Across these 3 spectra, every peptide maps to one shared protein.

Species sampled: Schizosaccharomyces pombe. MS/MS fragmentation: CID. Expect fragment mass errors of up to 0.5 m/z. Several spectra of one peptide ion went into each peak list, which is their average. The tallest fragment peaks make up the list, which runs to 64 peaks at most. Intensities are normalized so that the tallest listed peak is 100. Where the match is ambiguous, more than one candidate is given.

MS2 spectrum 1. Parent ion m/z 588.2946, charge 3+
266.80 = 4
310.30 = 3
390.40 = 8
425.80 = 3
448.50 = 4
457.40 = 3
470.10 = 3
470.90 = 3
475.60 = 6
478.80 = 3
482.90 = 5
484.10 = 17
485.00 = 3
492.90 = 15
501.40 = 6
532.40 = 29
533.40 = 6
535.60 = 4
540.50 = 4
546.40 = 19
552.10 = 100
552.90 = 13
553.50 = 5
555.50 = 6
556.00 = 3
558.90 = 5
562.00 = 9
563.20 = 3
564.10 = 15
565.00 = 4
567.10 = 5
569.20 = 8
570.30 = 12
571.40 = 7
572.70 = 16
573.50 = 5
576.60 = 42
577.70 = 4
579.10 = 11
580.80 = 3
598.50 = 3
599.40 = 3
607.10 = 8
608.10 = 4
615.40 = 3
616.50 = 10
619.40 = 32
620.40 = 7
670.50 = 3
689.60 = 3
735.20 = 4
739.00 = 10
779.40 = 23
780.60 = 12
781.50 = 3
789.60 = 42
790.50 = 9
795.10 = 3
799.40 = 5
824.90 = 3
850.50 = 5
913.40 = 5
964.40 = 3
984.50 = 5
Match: NATVHLYNAC[Carbamidomethyl]SPLFR
ID confidence: high, 99%
Other possibilities: none
Assignments: 425.80 is y7 2+, 457.40 is b8 2+, 482.90 is y8 2+, 492.90 is b9 2+, 532.40 is y4, 533.40 is y4 M+1, 572.70 is b10 2+, 616.50 is b11 2+, 619.40 is y5, 620.40 is y5 M+1, 689.60 is y11 2+, 739.00 is y12 2+, 779.40 is y6, 780.60 is y6 M+1, 789.60 is y13 2+, 795.10 is b14 2+, 799.40 is b7, 824.90 is y14 2+, 850.50 is y7, 913.40 is b8, 964.40 is y8, 984.50 is b9

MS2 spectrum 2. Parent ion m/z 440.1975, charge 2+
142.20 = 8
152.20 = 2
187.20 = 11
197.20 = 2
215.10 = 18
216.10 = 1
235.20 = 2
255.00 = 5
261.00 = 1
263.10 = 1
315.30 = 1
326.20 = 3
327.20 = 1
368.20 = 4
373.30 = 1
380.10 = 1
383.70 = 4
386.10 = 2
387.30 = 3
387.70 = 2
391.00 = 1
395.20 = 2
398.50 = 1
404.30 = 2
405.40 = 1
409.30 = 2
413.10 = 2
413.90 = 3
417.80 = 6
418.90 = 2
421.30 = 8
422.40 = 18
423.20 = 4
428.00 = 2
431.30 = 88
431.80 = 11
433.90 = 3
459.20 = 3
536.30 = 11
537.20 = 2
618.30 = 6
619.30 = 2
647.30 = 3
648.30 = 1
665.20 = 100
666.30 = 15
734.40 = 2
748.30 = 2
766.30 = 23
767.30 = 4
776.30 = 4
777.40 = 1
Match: ITEDC[Carbamidomethyl]NK
ID confidence: high, 99%
Other possibilities: none
Assignments: 187.20 is a2, 197.20 is b2-H2O, 215.10 is b2, 326.20 is b3-H2O, 383.70 is y6 2+, 421.30 is y3, 431.30 is parent-H2O 2+, 459.20 is b4, 536.30 is y4, 537.20 is y4 M+1, 647.30 is y5-H2O, 665.20 is y5, 666.30 is y5 M+1, 766.30 is y6, 767.30 is y6 M+1

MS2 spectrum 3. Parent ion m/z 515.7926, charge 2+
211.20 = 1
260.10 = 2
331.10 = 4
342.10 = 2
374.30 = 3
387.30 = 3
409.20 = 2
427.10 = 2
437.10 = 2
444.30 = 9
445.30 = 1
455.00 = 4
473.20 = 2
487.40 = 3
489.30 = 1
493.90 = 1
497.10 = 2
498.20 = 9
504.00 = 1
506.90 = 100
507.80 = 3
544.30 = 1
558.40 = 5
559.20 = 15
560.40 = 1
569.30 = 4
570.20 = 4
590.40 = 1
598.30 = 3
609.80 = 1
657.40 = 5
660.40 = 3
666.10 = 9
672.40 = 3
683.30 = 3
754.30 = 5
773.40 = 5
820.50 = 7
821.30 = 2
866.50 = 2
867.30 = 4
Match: QETLDLAIK
ID confidence: high, 99%
Other possibilities: none
Assignments: 260.10 is y2, 342.10 is b3-NH3, 387.30 is y7 2+, 444.30 is y4, 445.30 is y4 M+1, 506.90 is parent-H2O 2+, 559.20 is y5, 569.30 is b5-H2O, 672.40 is y6, 683.30 is b6-NH3, 754.30 is b7-NH3, 773.40 is y7, 866.50 is b8-H2O, 867.30 is b8-NH3

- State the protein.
  2-isopropylmalate synthase (leu3, O59736).

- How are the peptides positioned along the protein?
  NATVHLYNACSPLFR (137-151), QETLDLAIK (160-168), ITEDCNK (328-334).

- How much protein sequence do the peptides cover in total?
  5% of the protein: 31 of 584 residues.